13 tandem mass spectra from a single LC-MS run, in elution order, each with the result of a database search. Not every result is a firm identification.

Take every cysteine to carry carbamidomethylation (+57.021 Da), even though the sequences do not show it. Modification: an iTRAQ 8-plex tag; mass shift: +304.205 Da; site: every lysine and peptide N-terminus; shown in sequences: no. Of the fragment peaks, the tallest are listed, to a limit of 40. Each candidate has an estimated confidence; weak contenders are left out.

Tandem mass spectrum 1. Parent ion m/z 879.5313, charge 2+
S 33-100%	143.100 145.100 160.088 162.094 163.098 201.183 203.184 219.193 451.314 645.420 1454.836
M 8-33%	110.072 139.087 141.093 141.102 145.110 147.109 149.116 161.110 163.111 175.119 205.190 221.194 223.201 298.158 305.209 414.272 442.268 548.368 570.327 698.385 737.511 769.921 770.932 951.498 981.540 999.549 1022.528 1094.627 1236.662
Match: HQQTVTIPPK as its M+1 isotope - secure
Cleavages seen: 7 of 9; Protein's organism: Homo sapiens; Precursor neutral mass: 1757.048 Da (M+1 peak)
Annotation: 110.072: immonium H; 305.209: cleaved tag; 414.272: a1; 442.268: b1; 451.314: y1; 548.368: y2; 570.327: b2; 645.420: y3; 698.385: b3; 981.540: b6-H2O; 999.549: b6; 1094.627: b7-H2O

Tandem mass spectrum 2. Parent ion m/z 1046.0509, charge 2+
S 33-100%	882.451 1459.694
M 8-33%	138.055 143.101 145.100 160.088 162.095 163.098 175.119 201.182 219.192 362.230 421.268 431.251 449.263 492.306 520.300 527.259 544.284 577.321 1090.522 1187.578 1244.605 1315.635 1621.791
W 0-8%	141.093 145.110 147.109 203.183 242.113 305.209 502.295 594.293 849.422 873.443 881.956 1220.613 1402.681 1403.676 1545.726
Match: GGRGTQGPPGATGFPGSAGR as its M+2 isotope - uncertain
Precursor neutral mass: 2090.087 Da (M+2 peak)
Annotation: 175.119: y1; 362.230: b1; 527.259: y6-NH3; 544.284: y6; 849.422: y9

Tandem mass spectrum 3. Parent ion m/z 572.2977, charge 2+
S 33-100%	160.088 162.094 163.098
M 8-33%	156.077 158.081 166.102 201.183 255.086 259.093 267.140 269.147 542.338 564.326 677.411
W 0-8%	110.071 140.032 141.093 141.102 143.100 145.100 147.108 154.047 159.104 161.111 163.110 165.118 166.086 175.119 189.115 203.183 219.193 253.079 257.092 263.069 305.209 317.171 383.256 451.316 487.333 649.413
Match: none found
Precursor neutral mass: 1142.581 Da

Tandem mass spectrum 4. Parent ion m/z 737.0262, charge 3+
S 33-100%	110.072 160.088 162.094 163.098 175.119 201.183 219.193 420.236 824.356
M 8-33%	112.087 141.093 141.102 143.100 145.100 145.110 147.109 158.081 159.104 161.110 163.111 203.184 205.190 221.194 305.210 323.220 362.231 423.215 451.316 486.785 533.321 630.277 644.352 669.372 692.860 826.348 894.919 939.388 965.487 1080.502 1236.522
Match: DLPWRPAEDGHSHACR as its M+1 isotope - probable
Cleavages seen: 7 of 15; Protein's organism: Homo sapiens; Precursor neutral mass: 2208.057 Da (M+1 peak)
Annotation: 110.072: immonium H; 112.087: immonium R-NH3; 175.119: y1; 305.210: cleaved tag; 420.236: b1; 486.785: b5^2+; 533.321: b2; 630.277: y5; 692.860: b9^2+; 824.356: y7; 894.919: y15^2+; 939.388: y8; 1236.522: y11

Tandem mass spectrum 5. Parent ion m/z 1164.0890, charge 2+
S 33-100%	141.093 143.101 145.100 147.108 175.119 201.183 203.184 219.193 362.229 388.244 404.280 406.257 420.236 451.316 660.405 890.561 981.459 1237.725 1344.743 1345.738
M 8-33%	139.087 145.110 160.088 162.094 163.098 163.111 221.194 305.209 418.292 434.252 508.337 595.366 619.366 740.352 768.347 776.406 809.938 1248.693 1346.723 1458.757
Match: DTSCVNPPTVQNAYIVSR as its M+2 isotope - probable
Cleavages seen: 5 of 17; Protein's organism: Homo sapiens; Precursor neutral mass: 2326.163 Da (M+2 peak)
Annotation: 175.119: y1; 305.209: cleaved tag; 420.236: b1; 619.366: y5-H2O; 740.352: a4; 768.347: b4; 981.459: b6; 1344.743: y12; 1345.738: y12 isotope; 1458.757: y13

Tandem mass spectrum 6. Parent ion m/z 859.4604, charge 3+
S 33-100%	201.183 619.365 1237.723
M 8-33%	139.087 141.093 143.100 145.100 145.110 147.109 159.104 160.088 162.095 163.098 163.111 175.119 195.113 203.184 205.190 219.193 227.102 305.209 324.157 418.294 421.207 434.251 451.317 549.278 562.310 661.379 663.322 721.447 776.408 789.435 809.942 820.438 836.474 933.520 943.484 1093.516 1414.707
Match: EQVQSCGPPPELLN[Deamidated]GNVK as its M+1 isotope - probable
Cleavages seen: 8 of 17; Protein's organism: Homo sapiens; Precursor neutral mass: 2575.359 Da (M+1 peak)
Annotation: 305.209: cleaved tag; 421.207: int PPPE; 434.251: b1; 451.317: y1; 562.310: b2; 661.379: b3; 721.447: y4; 789.435: b4; 836.474: y5; 1093.516: b7

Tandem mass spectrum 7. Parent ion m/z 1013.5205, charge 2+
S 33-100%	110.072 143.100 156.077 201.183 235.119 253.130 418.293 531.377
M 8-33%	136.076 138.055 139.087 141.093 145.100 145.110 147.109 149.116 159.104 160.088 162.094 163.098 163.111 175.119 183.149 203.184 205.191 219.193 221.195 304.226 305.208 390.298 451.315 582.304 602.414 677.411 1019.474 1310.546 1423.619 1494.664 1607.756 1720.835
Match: ILALCMGNHELYMR as its M+1 isotope - secure
Cleavages seen: 7 of 13; Precursor neutral mass: 2025.026 Da (M+1 peak)
Annotation: 110.072: immonium H; 136.076: immonium Y; 175.119: y1; 390.298: a1; 418.293: b1; 531.377: b2; 582.304: y4; 602.414: b3; 1019.474: y8; 1310.546: y10; 1423.619: y11; 1494.664: y12; 1607.756: y13

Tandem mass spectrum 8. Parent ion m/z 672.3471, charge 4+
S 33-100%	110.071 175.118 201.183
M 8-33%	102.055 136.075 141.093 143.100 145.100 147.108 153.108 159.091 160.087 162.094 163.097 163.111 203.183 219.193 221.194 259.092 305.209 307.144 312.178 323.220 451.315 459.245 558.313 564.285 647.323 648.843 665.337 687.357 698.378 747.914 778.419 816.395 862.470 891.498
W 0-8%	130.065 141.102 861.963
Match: SGDTLLLLHHGDFSAEEVFHR as its M+2 isotope - secure
Cleavages seen: 10 of 20; Protein's organism: Homo sapiens; Precursor neutral mass: 2685.359 Da (M+2 peak)
Annotation: 102.055: immonium E; 110.071: immonium H; 175.118: y1; 259.092: int EE; 305.209: cleaved tag; 312.178: y2; 459.245: y3; 558.313: y4; 564.285: b3; 647.323: b4-H2O; 665.337: b4; 687.357: y5; 778.419: b5; 816.395: y6; 891.498: b6

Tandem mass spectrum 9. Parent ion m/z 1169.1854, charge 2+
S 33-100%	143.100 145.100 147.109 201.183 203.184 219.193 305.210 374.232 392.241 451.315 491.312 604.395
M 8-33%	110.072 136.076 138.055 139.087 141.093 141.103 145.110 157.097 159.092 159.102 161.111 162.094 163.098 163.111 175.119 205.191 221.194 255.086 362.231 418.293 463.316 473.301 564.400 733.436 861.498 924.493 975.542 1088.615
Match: SVIEQGGIQTVDQLIK as its M+1 isotope - secure
Cleavages seen: 9 of 15; Protein's organism: Homo sapiens; Precursor neutral mass: 2336.356 Da (M+1 peak)
Annotation: 305.210: cleaved tag; 392.241: b1; 451.315: y1; 463.316: a2; 473.301: b2-H2O; 491.312: b2; 564.400: y2; 604.395: b3; 733.436: b4; 861.498: b5; 975.542: b7; 1088.615: b8

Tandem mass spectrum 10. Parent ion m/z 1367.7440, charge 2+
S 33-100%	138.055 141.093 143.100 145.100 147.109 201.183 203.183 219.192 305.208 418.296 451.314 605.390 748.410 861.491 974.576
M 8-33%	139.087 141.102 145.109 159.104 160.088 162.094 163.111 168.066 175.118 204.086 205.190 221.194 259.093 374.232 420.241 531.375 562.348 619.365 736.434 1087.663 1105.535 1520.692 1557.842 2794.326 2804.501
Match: SGLGELILPEN[Deamidated]EPGSSIMPGK - uncertain; alternatively SGLGELILPENEPGSSIMPGK as its M+1 isotope - outside chance
Protein's organism: Homo sapiens; Precursor neutral mass: 2733.473 Da
Annotation, taking the likeliest candidate: 305.208: cleaved tag; 451.314: y1; 562.348: b3; 605.390: y3; 619.365: b4; 736.434: y4; 748.410: b5; 861.491: b6; 974.576: b7; 1087.663: b8; 1557.842: b12

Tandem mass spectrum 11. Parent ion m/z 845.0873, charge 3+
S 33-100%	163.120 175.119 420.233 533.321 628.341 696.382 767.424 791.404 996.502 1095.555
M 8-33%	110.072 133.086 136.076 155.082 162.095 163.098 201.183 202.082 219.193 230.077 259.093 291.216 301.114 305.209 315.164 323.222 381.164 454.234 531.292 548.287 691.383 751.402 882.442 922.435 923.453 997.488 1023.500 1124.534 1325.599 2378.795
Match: DLYAN[Deamidated]NVLSGGTTMYPGIADR - probable
Cleavages seen: 15 of 20; Precursor neutral mass: 2532.240 Da
Annotation: 136.076: immonium Y; 155.082: int PG; 175.119: y1; 202.082: int SGG; 230.077: int N[Deamidated]N; 301.114: int AN[Deamidated]N; 305.209: cleaved tag; 315.164: int LSGG; 420.233: b1; 531.292: y5; 533.321: b2; 628.341: y6; 696.382: b3; 767.424: b4; 791.404: y7; 882.442: b5; 922.435: y8; 996.502: b6; 1023.500: y9; 1095.555: b7; 1124.534: y10; 1325.599: y13

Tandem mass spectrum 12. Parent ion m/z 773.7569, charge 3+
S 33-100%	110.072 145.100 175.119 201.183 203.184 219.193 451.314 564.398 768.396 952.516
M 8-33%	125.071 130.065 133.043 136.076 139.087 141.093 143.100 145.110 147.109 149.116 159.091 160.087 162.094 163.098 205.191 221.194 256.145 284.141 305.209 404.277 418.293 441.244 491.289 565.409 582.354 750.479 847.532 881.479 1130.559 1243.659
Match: WYNLAIGSTCPWLK as its M+2 isotope - secure
Cleavages seen: 8 of 13; Protein's organism: Homo sapiens; Precursor neutral mass: 2318.249 Da (M+2 peak)
Annotation: 133.043: immonium C(cam); 136.076: immonium Y; 159.091: immonium W; 451.314: y1; 491.289: b1; 564.398: y2; 750.479: y3; 768.396: b3; 847.532: y4; 881.479: b4; 952.516: b5

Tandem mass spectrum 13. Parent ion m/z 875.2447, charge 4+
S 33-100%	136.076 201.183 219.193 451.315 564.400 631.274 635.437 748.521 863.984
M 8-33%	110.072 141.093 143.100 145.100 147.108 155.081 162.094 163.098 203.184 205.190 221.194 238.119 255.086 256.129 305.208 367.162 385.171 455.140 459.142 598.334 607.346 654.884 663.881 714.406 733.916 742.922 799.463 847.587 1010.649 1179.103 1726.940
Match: PRPGVTEATITGLEPGTEYTIYVIALK - probable
Cleavages seen: 12 of 26; Protein's organism: Homo sapiens; Precursor neutral mass: 3496.950 Da
Annotation: 136.076: immonium Y; 155.081: int PG; 238.119: int PGT-H2O; 256.129: int PGT; 385.171: int EPGT; 451.315: y1; 564.400: y2; 598.334: b9-H2O^2+; 607.346: b9^2+; 635.437: y3; 654.884: b10-H2O^2+; 663.881: b10^2+; 714.406: b11^2+; 733.916: b12-H2O^2+; 742.922: b12^2+; 748.521: y4; 799.463: b13^2+; 847.587: y5; 863.984: b14^2+; 1010.649: y6; 1179.103: b20-H2O^2+; 1726.940: b14

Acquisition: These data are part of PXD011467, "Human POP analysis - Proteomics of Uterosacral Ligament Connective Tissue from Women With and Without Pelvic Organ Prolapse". The analysed material came from Homo sapiens. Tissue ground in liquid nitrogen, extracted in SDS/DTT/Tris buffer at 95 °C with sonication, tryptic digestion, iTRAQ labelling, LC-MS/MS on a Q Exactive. Sample conditions: material: uterosacral ligament connective tissue. Enzyme used for proteolysis: trypsin. Which instrument? Q Exactive.